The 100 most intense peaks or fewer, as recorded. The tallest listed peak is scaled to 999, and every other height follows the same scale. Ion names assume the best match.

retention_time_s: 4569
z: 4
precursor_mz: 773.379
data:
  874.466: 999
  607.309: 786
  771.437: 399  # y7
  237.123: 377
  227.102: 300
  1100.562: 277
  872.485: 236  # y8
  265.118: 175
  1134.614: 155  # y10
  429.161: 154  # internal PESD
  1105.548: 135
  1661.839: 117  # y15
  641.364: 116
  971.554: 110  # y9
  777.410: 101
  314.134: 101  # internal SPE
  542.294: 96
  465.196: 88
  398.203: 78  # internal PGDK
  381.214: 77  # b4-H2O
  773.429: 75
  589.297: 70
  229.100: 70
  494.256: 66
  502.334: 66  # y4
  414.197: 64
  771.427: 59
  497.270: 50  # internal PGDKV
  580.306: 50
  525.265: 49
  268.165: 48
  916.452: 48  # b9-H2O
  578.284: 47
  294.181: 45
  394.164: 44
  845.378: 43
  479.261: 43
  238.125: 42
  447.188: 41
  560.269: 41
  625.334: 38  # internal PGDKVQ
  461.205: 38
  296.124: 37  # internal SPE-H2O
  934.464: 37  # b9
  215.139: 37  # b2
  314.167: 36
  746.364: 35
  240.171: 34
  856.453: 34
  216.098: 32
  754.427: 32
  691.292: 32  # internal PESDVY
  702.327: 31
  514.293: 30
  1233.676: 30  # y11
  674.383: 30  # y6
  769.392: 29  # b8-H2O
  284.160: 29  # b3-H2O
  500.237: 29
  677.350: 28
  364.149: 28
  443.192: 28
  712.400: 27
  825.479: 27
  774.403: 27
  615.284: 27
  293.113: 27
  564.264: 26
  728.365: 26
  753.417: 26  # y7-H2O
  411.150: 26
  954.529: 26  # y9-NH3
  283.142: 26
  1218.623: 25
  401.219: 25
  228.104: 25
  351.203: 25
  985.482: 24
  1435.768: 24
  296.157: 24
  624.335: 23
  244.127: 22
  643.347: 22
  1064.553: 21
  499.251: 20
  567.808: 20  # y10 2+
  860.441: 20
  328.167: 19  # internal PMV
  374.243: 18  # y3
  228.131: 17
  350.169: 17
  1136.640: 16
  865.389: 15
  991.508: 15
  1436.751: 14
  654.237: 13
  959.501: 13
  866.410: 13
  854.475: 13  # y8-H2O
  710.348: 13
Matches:
* ITSPMVGTFYASSSPESDVYVTPGDKVQK: 0.90
Mods: none; Formula: C137H212N32O47S; Monoisotopic mass: 3089.4903 Da; Share of listed intensity explained: 27%; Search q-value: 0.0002; Source protein: Biotin carboxyl carrier protein of acetyl-CoA carboxylase (accB, A0A0B6AJJ0); Organism: Priestia megaterium; Observed mass: 3089.487 Da; Residues the ladder does not order: I1-T2, S3-F9, Y10-S14, P15-D18, G24-D25, V27-K29
Another precursor seems to contribute: TYEAIVKGENIPEPGIPESFK/3 at m/z 773.40, with b2 265.118, y2 294.181, b3 394.164, b4 465.196, b5 578.284, y5 607.309, b6 677.350, y7 777.410, y8 874.466, b9 991.508, y10 1100.562, b10 1105.548

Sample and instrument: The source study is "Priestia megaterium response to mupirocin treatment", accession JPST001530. This sample is of Priestia megaterium NBRC 15308 = ATCC 14581 origin. Proteins were cut into peptides with trypsin. What were the spectra measured on? Q Exactive.